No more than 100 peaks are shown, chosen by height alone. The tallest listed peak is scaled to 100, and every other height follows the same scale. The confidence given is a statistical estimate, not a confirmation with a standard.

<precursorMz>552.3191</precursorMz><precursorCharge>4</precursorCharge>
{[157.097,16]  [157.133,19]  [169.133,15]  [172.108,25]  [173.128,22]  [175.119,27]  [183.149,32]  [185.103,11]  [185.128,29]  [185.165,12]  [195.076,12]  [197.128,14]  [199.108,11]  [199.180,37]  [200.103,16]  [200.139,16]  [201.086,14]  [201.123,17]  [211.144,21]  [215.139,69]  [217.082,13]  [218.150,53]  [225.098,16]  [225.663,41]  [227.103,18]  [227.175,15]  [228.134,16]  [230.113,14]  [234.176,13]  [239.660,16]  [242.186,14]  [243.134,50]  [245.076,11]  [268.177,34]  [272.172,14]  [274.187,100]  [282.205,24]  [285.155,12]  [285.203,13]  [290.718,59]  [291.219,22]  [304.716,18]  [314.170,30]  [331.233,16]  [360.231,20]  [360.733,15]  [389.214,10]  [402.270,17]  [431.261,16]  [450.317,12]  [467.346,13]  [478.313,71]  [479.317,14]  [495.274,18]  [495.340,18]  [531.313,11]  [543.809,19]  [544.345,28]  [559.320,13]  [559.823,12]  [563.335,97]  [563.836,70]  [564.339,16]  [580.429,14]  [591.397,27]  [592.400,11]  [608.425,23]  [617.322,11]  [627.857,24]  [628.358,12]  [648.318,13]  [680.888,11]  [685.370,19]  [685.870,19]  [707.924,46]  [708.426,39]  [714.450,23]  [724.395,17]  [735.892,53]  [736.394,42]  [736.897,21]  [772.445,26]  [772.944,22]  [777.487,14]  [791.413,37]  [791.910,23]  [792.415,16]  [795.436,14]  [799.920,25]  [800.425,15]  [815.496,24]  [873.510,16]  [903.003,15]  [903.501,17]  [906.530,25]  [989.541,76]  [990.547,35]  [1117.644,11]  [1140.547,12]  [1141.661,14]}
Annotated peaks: 218.15 y2 +AK, 331.23 y3 +L, 402.27 y4 +A, 531.31 y5 +E, 563.34 y10++, 627.86 y11++ +E, 685.37 y12++ +D, 735.89 y13++ +T, 799.92 y14++ +Q, 285.20 b2 +KR, 495.34 b4 +PL, 608.43 b5 +L, 304.72 b5++, 559.32 b14+++, 903.00 b15++ +E, 200.14 y2-H2O, 201.12 y2-NH3, 791.41 y14-NH3++, 268.18 b2-NH3, 478.31 b4-NH3, 239.66 b4-NH3++, 591.40 b5-NH3, 360.23 b6-NH3++, 467.35 a4, 580.43 a5, 314.17 LEA internal, 724.40 PREVLE internal, 360.73 b6-NH3++ isotope, 479.32 b4-NH3 isotope, 563.84 y10++ isotope, 564.34 y10++ 2nd isotope, 592.40 b5-NH3 isotope, 628.36 y11++ isotope, 685.87 y12++ isotope, 736.39 y13++ isotope, 736.90 y13++ 2nd isotope, 791.91 y14-NH3++ isotope, 792.42 y14-NH3++ 2nd isotope, 800.43 y14++ isotope, 903.50 b15++ isotope
Assignment: KRPLLQTDEPREVLEALAK (confidence 0.99)
Molecular formula: C97H168N28O30 | Calculated mass: 2205.2481 Da | Precursor error: -0.4 ppm | Share of listed intensity explained: 42% | Cleavages seen: 11 of 18 | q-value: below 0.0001 | Protein: Shikimate kinase (aroK, B6EM43) | Residues: 119-137 | Protein's organism: Aliivibrio salmonicida | Stretches of unproven order: K1-R2, P3-L4, P10-L14, A18-K19

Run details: This sample is of Aliivibrio salmonicida LFI1238 origin. The sample: strain: LFI1238; medium: minimal medium with 1% beta-chitin as sole carbon source; time: mid-exponential phase. The enzyme used for digestion was trypsin. Acquisition: HCD on Q Exactive.